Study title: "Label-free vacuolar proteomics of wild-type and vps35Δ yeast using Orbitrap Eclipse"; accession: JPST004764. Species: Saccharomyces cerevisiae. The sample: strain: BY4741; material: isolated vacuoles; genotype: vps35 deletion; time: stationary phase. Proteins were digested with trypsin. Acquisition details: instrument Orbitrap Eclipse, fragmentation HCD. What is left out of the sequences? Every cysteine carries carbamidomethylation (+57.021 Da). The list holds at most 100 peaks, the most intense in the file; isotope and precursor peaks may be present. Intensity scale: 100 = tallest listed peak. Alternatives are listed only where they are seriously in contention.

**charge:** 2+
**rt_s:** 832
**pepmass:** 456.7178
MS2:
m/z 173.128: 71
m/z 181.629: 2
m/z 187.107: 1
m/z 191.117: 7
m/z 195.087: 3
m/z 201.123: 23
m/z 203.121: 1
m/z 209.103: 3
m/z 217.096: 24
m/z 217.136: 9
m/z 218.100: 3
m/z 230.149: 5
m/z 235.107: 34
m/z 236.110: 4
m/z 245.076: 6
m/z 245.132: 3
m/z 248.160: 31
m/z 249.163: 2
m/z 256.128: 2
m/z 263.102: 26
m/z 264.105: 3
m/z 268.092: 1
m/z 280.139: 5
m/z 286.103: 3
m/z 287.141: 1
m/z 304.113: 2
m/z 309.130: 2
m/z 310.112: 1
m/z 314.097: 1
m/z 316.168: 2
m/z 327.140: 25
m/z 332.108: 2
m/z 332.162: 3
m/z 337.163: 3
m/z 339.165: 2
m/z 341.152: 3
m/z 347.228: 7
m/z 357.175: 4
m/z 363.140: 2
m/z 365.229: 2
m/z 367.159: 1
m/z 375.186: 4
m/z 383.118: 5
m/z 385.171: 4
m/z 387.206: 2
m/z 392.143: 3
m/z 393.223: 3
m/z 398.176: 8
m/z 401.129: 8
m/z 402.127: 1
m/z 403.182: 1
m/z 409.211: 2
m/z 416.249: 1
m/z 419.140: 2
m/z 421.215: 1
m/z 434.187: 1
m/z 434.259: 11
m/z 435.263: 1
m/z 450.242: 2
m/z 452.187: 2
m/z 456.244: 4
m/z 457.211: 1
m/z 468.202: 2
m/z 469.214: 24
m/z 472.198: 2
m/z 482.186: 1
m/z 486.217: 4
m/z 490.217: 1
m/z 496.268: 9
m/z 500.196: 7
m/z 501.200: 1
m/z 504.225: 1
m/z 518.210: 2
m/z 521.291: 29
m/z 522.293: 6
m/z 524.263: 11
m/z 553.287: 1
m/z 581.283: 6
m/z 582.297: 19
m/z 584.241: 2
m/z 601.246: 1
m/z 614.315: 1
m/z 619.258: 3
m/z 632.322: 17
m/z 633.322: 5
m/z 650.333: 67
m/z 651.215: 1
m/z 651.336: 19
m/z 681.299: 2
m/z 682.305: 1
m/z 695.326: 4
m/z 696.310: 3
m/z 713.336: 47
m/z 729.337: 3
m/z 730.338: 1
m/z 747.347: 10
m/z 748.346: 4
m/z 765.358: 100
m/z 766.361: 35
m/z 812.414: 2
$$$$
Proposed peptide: FDESSVTK (99%)
Modifications: none
Precursor mass error: -2.8 ppm
Explained intensity: 63%
Backbone bonds with an ion: 6 of 7
Neutral mass: 911.421 Da
Stretches of unproven order: T7-K8
Identified fragments:
int(VT-CO) 173.13
int(SV) 187.11
int(VT) 201.12
y2-H2O 230.15
a2 235.11
a2 isotope 236.11
int(DE) 245.08
y2 248.16
y2 isotope 249.16
b2 263.10
b2 isotope 264.11
int(ESS-H2O) 286.10
int(ESS) 304.11
int(DES-H2O) 314.10
int(DES) 332.11
y3 347.23
int(SSVT) 375.19
b3 392.14
int(ESSV) 403.18
y4-H2O 416.25
int(DESS) 419.14
y4 434.26
y4 isotope 435.26
y5 521.29
y5 isotope 522.29
y6-H2O 632.32
y6-H2O isotope 633.32
y6 650.33
y6 isotope 651.34
y7-H2O 747.35
y7-H2O isotope 748.35
y7 765.36
y7 isotope 766.36